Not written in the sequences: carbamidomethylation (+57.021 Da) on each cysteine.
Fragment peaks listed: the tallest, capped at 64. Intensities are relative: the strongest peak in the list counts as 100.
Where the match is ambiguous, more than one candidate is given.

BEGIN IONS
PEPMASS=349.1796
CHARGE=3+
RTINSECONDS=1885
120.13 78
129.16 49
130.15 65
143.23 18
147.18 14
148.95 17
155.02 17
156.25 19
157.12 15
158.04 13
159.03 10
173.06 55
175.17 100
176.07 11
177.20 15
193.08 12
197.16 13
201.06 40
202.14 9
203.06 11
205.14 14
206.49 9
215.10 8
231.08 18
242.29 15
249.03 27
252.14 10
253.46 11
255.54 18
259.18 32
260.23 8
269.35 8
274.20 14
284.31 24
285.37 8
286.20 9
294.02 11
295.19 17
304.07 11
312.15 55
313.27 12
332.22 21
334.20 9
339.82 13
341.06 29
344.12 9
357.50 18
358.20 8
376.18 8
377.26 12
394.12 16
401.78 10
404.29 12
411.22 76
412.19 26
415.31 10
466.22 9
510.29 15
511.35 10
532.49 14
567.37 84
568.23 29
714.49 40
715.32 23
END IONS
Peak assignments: y1 +R = 175.17 | y2 +H = 312.15 | y3 +V = 411.22 | y4 +V = 510.29 | y5 +G = 567.37 | y5 2+ = 284.31 | y6 +F = 714.49 | y6 2+ = 358.20 | b2 +MA = 203.06 | b3 +E = 332.22 | immonium F = 120.13 | y3 iso1 = 412.19 | y5 iso1 = 568.23 | y6 iso1 = 715.32
Suggested sequence: MAEFGVVHR, 0.99
Modifications: none
Chemical formula: C46H72N14O12S
Mass error: -0.5 ppm
Explained intensity: 41%
Bonds covered: 7 of 8
Protein's organism: Methylorubrum extorquens
Precursor neutral mass: 1044.517 Da

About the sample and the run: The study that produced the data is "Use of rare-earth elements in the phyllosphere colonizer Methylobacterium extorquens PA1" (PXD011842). This sample is of Methylorubrum extorquens PA1 origin. Sample conditions: strain: PA1; material: bacterial cells; setting: in planta (Arabidopsis thaliana phyllosphere). Peptides were generated by digestion with trypsin. Measured on Orbitrap Fusion (HCD). Expect fragment mass errors of up to 0.5 m/z.